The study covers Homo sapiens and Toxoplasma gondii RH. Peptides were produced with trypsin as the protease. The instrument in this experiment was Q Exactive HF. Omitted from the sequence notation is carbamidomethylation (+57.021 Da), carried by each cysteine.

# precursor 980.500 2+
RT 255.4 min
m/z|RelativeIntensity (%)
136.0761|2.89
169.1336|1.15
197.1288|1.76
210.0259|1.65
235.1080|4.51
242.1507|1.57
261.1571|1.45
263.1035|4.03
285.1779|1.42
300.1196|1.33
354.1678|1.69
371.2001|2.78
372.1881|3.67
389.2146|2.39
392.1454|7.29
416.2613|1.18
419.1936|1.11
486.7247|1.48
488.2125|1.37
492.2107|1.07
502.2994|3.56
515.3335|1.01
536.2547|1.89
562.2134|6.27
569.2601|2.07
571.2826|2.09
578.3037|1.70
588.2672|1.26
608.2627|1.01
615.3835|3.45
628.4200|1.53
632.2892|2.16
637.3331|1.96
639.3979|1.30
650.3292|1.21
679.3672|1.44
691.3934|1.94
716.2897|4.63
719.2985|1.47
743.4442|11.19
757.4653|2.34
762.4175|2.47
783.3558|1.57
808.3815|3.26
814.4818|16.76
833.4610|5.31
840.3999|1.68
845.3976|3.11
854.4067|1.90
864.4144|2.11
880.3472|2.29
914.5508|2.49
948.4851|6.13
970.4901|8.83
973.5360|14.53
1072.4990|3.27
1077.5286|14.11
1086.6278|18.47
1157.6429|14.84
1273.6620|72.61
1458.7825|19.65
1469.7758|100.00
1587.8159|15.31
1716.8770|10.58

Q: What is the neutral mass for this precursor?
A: M = (m/z − 1.00728) × 2 = 1958.985 Da.

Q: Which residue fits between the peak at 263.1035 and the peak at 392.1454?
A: The match is glutamate (E): gap 129.0419, residue mass 129.0426.

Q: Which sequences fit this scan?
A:
#1 DFEVPVPVEDAALANFAR (99%)

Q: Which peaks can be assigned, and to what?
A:
1469.7758	y14
1273.6620	y12
1077.5286	y10
392.1454	b3
948.4851	y9
833.4610	y8
235.1080	a2
263.1035	b2
762.4175	y7
637.3331	y12(2+)
691.3934	y6
197.1288	int(VP)
578.3037	y5
588.2672	b5
169.1336	int(VP-CO)
Looks chimeric with: QLEESVDALSEELVQLR, 2+, precursor 979.51. Ions: b2 242.1507, y3 416.2613, y4 515.3335, y8 973.5360, y13 1458.7825, y14 1587.8159, y15 1716.8770